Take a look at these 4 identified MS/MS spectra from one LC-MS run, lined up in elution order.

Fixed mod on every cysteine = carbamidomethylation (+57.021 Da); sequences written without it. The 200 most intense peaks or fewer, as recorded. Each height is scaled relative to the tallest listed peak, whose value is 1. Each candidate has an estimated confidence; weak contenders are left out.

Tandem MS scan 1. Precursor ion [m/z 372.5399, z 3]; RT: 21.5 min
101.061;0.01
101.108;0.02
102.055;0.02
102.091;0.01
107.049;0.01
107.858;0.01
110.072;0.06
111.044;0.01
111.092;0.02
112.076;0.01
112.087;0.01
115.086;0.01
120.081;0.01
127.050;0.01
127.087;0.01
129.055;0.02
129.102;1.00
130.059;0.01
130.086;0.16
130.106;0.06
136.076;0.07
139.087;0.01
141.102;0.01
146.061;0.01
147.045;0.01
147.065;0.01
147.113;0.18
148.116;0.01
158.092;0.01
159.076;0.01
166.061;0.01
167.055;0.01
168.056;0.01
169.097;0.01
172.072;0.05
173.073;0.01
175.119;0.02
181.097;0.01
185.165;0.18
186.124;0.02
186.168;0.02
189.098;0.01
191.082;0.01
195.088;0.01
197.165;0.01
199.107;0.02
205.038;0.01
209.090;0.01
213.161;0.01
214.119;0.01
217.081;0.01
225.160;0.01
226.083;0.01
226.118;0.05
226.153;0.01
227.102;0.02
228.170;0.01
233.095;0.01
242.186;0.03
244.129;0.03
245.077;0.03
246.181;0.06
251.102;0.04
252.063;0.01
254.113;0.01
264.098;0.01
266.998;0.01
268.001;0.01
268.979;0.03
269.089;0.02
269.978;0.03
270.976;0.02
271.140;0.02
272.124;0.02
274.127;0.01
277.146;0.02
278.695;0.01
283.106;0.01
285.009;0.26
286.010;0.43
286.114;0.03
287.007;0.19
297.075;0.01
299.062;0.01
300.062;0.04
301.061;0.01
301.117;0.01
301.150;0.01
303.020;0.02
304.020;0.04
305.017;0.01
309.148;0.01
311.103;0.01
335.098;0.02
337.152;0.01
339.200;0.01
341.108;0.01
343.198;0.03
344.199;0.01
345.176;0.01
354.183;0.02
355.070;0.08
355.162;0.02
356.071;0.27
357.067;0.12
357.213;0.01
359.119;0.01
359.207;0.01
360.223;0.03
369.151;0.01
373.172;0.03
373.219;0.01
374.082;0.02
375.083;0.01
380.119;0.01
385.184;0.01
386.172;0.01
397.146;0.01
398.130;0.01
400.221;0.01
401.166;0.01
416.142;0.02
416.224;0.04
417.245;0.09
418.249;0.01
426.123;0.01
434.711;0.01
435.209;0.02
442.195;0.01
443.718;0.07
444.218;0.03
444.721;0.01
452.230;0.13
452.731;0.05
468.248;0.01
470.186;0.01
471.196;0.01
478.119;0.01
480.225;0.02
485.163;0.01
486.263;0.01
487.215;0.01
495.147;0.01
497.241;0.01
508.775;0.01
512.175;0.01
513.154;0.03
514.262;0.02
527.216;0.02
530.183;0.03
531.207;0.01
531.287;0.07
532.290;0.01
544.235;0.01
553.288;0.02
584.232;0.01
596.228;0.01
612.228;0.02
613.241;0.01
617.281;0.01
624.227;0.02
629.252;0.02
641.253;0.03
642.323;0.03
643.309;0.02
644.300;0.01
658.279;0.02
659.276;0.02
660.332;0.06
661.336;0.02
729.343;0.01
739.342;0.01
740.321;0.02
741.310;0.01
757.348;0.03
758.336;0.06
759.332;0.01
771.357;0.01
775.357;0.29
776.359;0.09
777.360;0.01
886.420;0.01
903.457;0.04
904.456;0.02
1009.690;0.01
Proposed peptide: VIKDENGNVK - 0.99
Precursor mass error: -0.3 ppm
Cleavages seen: 9 of 9
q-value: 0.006
Order taken from the database: none
Fragment assignments: [(101.108, "imm(K)"), (102.055, "imm(E)"), (129.102, "y1-H2O+"), (130.086, "y1-NH3+"), (130.106, "y1-H2O+ M+1"), (147.113, "y1+"), (148.116, "y1+ M+1"), (185.165, "a2+"), (186.168, "a2+ M+1"), (213.161, "b2+"), (228.170, "y2-H2O+"), (246.181, "y2+"), (271.140, "internal GNV"), (286.114, "internal NGN"), (341.108, "internal DEN-H2O"), (343.198, "y3-NH3+"), (344.199, "y3-NH3+ M+1"), (355.162, "internal KDE-H2O"), (357.213, "internal IKD"), (359.119, "internal DEN"), (360.223, "y3+"), (373.172, "internal KDE"), (385.184, "internal NGNV"), (400.221, "y4-NH3+"), (416.142, "internal DENG"), (417.245, "y4+"), (418.249, "y4+ M+1"), (443.718, "y8-NH3++"), (444.218, "y8-NH3++ M+1"), (444.721, "y8-NH3++ M+2"), (452.230, "y8++"), (452.731, "y8++ M+1"), (487.215, "internal KDEN"), (508.775, "y9++"), (514.262, "y5-NH3+"), (531.287, "y5+"), (532.290, "y5+ M+1"), (642.323, "y6-H2O+"), (643.309, "y6-NH3+"), (660.332, "y6+"), (661.336, "y6+ M+1"), (757.348, "y7-H2O+"), (758.336, "y7-NH3+"), (775.357, "y7+"), (776.359, "y7+ M+1"), (777.360, "y7+ M+2"), (886.420, "y8-NH3+"), (903.457, "y8+"), (904.456, "y8+ M+1")]

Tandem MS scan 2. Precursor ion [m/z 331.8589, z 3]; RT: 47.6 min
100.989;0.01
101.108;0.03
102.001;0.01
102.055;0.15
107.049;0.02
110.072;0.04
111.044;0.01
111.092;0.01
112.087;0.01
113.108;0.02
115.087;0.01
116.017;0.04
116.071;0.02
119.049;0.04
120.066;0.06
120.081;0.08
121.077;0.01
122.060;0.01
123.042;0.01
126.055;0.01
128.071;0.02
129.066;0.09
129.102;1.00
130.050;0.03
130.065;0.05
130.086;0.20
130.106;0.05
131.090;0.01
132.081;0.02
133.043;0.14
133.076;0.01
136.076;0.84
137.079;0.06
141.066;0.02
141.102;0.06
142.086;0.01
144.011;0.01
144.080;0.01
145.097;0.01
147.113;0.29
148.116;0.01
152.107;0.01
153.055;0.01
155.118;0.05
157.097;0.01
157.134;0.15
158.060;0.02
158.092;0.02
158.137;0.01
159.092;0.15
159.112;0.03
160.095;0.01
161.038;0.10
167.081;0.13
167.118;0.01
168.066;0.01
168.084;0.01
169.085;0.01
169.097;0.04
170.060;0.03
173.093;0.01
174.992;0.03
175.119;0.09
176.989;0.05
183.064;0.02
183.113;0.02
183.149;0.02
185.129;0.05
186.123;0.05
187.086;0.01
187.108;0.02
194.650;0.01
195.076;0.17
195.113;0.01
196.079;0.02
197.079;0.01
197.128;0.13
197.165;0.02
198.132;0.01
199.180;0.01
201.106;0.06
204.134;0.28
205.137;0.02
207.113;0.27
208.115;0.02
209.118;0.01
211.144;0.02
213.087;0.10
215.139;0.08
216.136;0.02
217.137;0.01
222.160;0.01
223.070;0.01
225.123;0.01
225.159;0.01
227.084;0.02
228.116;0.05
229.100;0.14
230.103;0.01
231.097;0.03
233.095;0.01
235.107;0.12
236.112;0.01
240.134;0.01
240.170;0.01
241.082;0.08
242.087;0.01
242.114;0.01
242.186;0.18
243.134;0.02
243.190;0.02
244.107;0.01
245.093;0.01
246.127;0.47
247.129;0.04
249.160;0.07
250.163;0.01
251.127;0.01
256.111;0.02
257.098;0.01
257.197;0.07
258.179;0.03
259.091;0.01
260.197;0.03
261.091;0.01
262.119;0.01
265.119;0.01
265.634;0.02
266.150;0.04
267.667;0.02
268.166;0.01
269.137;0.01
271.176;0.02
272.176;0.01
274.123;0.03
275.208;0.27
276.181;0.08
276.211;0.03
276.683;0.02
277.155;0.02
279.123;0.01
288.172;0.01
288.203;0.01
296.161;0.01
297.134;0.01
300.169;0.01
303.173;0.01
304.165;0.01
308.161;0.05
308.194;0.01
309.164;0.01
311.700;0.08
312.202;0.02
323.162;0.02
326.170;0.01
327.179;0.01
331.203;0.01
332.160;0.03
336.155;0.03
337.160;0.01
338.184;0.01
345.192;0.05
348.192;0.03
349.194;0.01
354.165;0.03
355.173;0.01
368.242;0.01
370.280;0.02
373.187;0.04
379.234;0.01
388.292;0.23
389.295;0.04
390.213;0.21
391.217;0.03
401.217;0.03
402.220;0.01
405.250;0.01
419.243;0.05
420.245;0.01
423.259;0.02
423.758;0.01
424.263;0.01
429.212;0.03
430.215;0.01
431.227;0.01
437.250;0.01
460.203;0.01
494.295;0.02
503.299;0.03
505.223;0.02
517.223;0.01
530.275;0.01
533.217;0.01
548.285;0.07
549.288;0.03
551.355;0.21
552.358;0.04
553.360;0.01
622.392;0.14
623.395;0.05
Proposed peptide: EELAYLKK - 0.99
Precursor mass error: +0.6 ppm
Cleavages seen: 6 of 7
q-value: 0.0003
Order taken from the database: none
Fragment assignments: [(101.108, "imm(K)"), (102.055, "a1+"), (129.102, "y1-H2O+"), (130.086, "y1-NH3+"), (131.090, "y1-NH3+ M+1"), (136.076, "imm(Y)"), (137.079, "imm(Y) M+1"), (147.113, "y1+"), (148.116, "y1+ M+1"), (194.650, "y3++"), (231.097, "a2+"), (241.082, "b2-H2O+"), (242.087, "b2-H2O+ M+1"), (257.197, "y2-H2O+"), (258.179, "y2-NH3+"), (259.091, "b2+"), (267.667, "y4-NH3++"), (275.208, "y2+"), (276.181, "y4++"), (276.211, "y2+ M+1"), (276.683, "y4++ M+1"), (311.700, "y5++"), (312.202, "y5++ M+1"), (348.192, "internal LAY"), (349.194, "internal LAY M+1"), (354.165, "b3-H2O+"), (368.242, "y6++"), (370.280, "y3-H2O+"), (388.292, "y3+"), (389.295, "y3+ M+1"), (405.250, "internal YLK"), (551.355, "y4+"), (552.358, "y4+ M+1"), (553.360, "y4+ M+2"), (622.392, "y5+"), (623.395, "y5+ M+1")]

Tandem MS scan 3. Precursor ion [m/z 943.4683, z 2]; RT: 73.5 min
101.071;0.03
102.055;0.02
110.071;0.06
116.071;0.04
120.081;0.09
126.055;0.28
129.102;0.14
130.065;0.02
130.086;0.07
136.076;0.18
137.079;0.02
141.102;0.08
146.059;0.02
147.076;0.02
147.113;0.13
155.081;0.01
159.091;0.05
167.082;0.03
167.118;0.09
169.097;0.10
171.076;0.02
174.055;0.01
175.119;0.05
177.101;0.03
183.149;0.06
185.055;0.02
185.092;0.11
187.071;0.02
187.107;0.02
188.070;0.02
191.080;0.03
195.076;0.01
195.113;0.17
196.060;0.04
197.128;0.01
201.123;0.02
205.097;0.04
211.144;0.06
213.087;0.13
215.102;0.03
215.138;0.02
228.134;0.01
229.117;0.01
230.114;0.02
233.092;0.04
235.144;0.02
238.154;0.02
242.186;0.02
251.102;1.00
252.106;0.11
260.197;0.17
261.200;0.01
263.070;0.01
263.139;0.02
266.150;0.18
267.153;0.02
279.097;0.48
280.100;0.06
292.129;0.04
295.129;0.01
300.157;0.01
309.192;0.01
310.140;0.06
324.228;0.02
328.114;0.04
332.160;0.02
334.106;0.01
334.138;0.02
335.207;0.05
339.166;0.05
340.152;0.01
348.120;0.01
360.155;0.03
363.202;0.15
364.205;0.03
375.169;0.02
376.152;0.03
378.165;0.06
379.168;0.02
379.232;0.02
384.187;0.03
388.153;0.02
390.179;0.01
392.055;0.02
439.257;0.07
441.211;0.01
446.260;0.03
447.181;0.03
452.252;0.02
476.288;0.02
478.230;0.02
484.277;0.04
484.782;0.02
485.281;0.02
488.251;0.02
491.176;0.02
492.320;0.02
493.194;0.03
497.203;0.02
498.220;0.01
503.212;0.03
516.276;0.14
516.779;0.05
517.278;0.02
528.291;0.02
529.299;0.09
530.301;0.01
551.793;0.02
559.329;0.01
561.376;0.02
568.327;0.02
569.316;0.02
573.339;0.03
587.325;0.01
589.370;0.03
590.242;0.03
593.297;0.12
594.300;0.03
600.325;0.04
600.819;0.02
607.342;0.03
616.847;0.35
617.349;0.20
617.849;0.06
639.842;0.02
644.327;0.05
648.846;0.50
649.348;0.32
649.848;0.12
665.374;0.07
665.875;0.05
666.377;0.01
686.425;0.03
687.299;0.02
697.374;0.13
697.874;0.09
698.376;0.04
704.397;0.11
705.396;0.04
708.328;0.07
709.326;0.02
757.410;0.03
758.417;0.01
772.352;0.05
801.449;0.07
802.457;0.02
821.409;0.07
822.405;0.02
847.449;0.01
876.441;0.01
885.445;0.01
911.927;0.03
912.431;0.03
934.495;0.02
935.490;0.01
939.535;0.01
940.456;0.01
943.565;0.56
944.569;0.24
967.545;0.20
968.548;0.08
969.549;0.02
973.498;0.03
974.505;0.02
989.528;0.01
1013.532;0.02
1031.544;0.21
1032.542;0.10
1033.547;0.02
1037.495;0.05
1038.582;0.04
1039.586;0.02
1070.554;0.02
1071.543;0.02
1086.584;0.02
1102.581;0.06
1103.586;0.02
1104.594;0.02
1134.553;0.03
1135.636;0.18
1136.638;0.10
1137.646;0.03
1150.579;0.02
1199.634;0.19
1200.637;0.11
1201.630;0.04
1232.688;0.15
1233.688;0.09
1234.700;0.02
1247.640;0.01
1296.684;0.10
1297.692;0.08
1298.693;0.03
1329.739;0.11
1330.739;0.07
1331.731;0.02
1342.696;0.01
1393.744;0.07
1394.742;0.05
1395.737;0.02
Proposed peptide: DYVDPPPAPLLDM[+15.9949]GELK - 0.99
Precursor mass error: +2.2 ppm
Cleavages seen: 14 of 16
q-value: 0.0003
Order taken from the database: D1-Y2, G14-E15
Fragment assignments: [(102.055, "imm(E)"), (129.102, "y1-H2O+"), (130.086, "y1-NH3+"), (136.076, "imm(Y)"), (137.079, "imm(Y) M+1"), (141.102, "internal PA-CO"), (147.113, "y1+"), (167.118, "internal PP-CO"), (169.097, "internal PA"), (183.149, "internal PL-CO"), (185.092, "internal DP-CO"), (187.071, "internal GE"), (187.107, "internal VD-CO"), (195.113, "internal PP"), (201.123, "internal LD-CO"), (211.144, "internal PL"), (213.087, "internal DP"), (215.102, "internal VD"), (229.117, "internal LD"), (235.144, "internal YV-CO"), (242.186, "y2-H2O+"), (251.102, "a2+"), (252.106, "a2+ M+1"), (260.197, "y2+"), (261.200, "y2+ M+1"), (263.070, "internal DM[+15.9949]"), (263.139, "internal YV"), (266.150, "internal PPA"), (267.153, "internal PPA M+1"), (279.097, "b2+"), (280.100, "b2+ M+1"), (300.157, "internal GEL"), (310.140, "internal DPP"), (324.228, "internal PLL"), (334.106, "internal M[+15.9949]GE"), (360.155, "b3-H2O+"), (363.202, "internal PPPA"), (364.205, "internal PPPA M+1"), (376.152, "internal LDM[+15.9949]"), (378.165, "b3+"), (379.168, "b3+ M+1"), (379.232, "internal PAPL"), (439.257, "internal PLLD"), (446.260, "y4+"), (476.288, "internal PPAPL"), (484.277, "y9-CH4SO++"), (484.782, "y9-CH4SO++ M+1"), (485.281, "y9-CH4SO++ M+2"), (492.320, "internal PAPLL"), (493.194, "b4+"), (516.276, "y9++"), (516.779, "y9++ M+1"), (517.278, "y9++ M+2"), (529.299, "y5-CH4SO+"), (530.301, "y5-CH4SO+ M+1"), (551.793, "y10++"), (573.339, "internal PPPAPL"), (589.370, "internal PPAPLL"), (590.242, "b5+"), (593.297, "y5+"), (594.300, "y5+ M+1"), (600.325, "y11++"), (607.342, "internal PAPLLD"), (616.847, "y12-CH4SO++"), (617.349, "y12-CH4SO++ M+1"), (617.849, "y12-CH4SO++ M+2"), (639.842, "y12-H2O++"), (644.327, "y6-CH4SO+"), (648.846, "y12++"), (649.348, "y12++ M+1"), (649.848, "y12++ M+2"), (665.374, "y13-CH4SO++"), (665.875, "y13-CH4SO++ M+1"), (666.377, "y13-CH4SO++ M+2"), (687.299, "b6+"), (697.374, "y13++"), (697.874, "y13++ M+1"), (698.376, "y13++ M+2"), (708.328, "y6+"), (709.326, "y6+ M+1"), (757.410, "y7-CH4SO+"), (758.417, "y7-CH4SO+ M+1"), (821.409, "y7+"), (934.495, "y8+"), (935.490, "y8+ M+1"), (967.545, "y9-CH4SO+"), (968.548, "y9-CH4SO+ M+1"), (969.549, "y9-CH4SO+ M+2"), (1013.532, "y9-H2O+"), (1031.544, "y9+"), (1032.542, "y9+ M+1"), (1033.547, "y9+ M+2"), (1038.582, "y10-CH4SO+"), (1039.586, "y10-CH4SO+ M+1"), (1102.581, "y10+"), (1103.586, "y10+ M+1"), (1104.594, "y10+ M+2"), (1135.636, "y11-CH4SO+"), (1136.638, "y11-CH4SO+ M+1"), (1137.646, "y11-CH4SO+ M+2"), (1199.634, "y11+"), (1200.637, "y11+ M+1"), (1232.688, "y12-CH4SO+"), (1233.688, "y12-CH4SO+ M+1"), (1234.700, "y12-CH4SO+ M+2"), (1296.684, "y12+"), (1297.692, "y12+ M+1"), (1298.693, "y12+ M+2"), (1329.739, "y13-CH4SO+"), (1330.739, "y13-CH4SO+ M+1"), (1331.731, "y13-CH4SO+ M+2"), (1393.744, "y13+"), (1394.742, "y13+ M+1"), (1395.737, "y13+ M+2")]

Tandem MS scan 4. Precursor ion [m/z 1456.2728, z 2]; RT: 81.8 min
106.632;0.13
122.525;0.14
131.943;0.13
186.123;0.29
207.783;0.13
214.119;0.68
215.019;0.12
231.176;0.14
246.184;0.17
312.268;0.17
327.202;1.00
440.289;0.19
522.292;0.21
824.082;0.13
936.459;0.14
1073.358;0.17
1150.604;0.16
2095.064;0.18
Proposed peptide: NVLIFDLGGGTFDVSLLTIEEGVFEVK - 0.90
Precursor mass error: +1.5 ppm
Cleavages seen: 7 of 26
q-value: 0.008
Order taken from the database: N1-V2, F5-L17, T18-I19, E20-V23, F24-E25, V26-K27
Fragment assignments: [(186.123, "a2+"), (214.119, "b2+"), (246.184, "y2+"), (327.202, "b3+"), (440.289, "b4+"), (522.292, "y4+"), (936.459, "y8+"), (1150.604, "y10+")]

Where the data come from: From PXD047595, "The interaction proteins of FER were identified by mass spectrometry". The sample was taken from Arabidopsis thaliana. The sample: genotype: FER-GFP transgenic; treatment: FER-GFP pull-down. The digest was prepared with trypsin. Acquisition: HCD on Q Exactive Plus.